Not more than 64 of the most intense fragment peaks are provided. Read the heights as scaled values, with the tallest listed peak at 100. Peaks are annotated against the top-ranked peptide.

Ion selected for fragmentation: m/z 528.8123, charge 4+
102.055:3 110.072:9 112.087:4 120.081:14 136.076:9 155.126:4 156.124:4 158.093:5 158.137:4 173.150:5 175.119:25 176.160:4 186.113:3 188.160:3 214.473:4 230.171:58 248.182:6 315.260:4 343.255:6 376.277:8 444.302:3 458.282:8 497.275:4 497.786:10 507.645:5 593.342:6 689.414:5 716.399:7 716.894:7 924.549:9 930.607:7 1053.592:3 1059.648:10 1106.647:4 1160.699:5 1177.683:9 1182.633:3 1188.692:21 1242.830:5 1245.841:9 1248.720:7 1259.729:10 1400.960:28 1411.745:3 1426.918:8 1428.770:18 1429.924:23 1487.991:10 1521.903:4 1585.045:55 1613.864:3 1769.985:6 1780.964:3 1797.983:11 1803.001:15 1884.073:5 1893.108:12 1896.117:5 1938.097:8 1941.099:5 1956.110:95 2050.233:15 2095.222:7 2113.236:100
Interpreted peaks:
immonium E	102.055
immonium R-NH3	112.087
immonium F	120.081
y1-NH3	158.093
y1	175.119
tag ion	230.171
a1	315.260
b1	343.255
y4-NH3	689.414
y6	924.549
b4	930.607
y7	1053.592
b5	1059.648
a6	1160.699
y8	1182.633
b6	1188.692
b7	1259.729
y11	1769.985
Peptide: (+229.16)-IK(+229.16)TEEEAFSSK(+229.16)R
ID confidence: almost certain
Modified residues: a TMT 6/10/11-plex tag on the N-terminus, a TMT 6/10/11-plex tag on K2 and a TMT 6/10/11-plex tag on K11
Elemental formula: C85[13C]12H161N20[15N]3O28
Precursor mass error: +0.3 ppm
Cleavages seen: 6 of 11
Protein: DCN1-like protein 4 (DCUN1D4, Q92564)
Species: Homo sapiens
Order not fixed by the main ion series: K2-E4, F8-K11

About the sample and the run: Biological source: Homo sapiens. Experimental condition: strain: iPSC line with NKX2-1 GFP and SFTPC tdTomato reporters; material: iPSC-derived alveolar epithelial type 2 cells; genotype: doxycycline-inducible KRAS G12D in AAVS1; extract: whole proteome; tmt mix: doxycycline vs vehicle. The sample was digested using trypsin. MS used: Q Exactive HF-X. Note that fragments of known charge are reported as if singly charged.